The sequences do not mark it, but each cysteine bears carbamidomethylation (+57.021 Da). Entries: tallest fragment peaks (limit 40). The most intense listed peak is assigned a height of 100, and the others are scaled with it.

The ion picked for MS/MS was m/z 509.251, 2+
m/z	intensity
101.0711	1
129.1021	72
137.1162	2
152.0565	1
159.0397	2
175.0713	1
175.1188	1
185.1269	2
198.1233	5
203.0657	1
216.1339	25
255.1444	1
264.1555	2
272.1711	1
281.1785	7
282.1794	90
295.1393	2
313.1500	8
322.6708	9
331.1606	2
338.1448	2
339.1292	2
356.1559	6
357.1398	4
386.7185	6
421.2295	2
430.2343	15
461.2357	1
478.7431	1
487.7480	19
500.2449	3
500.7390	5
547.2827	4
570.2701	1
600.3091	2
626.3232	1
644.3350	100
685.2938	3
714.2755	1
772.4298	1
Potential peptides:
1. (+43.01)-DSKPSSTPR (0.99)
Formula: C40H68N14O17; Bonds covered: 6 of 8; Protein: Nucleophosmin (NPM1, P06748); Organism: Homo sapiens; Residues the ladder does not order: S5-T7
Peak assignments:
- b1, 159.0397
- y1, 175.1188
- y2-NH3, 255.1444
- y2, 272.1711
- y6++, 322.6708
- b3-H2O, 356.1559
- b3-NH3, 357.1398
- y7++, 386.7185
- y8-H2O++, 421.2295
- y8++, 430.2343
- prec-H2O++, 500.2449
- prec-NH3++, 500.7390
- y5, 547.2827
- y6-H2O, 626.3232
- y6, 644.3350
- y7, 772.4298

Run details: Source species: Homo sapiens. Conditions of this sample: material: cells; strain: 143B.TK- and its rho0 derivative (mixed); method: SILAC labelling, Q Exactive; silac mix: rho0 cells versus parental 143B.TK- cells. Proteolysis was carried out with trypsin. Precursors were fragmented using HCD.